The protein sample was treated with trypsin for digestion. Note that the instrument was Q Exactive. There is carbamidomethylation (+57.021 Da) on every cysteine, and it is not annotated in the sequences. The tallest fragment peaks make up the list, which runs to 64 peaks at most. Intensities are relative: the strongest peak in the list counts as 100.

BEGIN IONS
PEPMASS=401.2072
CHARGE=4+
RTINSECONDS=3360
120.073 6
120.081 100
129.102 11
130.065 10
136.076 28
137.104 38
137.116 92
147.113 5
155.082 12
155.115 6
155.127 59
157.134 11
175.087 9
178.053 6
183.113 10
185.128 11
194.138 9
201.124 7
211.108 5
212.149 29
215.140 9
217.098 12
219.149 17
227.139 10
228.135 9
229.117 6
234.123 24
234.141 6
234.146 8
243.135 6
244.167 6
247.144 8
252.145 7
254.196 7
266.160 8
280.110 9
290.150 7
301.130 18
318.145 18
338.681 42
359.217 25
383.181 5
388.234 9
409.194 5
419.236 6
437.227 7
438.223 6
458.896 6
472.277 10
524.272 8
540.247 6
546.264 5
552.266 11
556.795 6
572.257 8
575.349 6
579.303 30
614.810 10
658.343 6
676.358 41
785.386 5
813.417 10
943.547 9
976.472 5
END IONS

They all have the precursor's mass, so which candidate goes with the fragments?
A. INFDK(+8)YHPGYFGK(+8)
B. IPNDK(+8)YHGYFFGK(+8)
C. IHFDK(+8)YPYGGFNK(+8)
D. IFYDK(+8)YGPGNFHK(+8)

A
Matching b and y ions: 12 for A, 3 for B, 1 for C and 1 for D.

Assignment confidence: 99%
Peak identities:
y1	155.127
y2	212.149
y3	359.217
y5	579.303
y5++	290.150
y6	676.358
y6++	338.681
y7	813.417
y8	976.472
y9++	556.795
y11+++	458.896
b2	228.135
y1-H2O	137.116
y2-H2O	194.138
b2-NH3	211.108
internal PG	155.082
internal DK(+8)	252.145
internal YH	301.130
internal PGY	318.145
internal DK(+8)YH	552.266
immonium F	120.081
immonium Y	136.076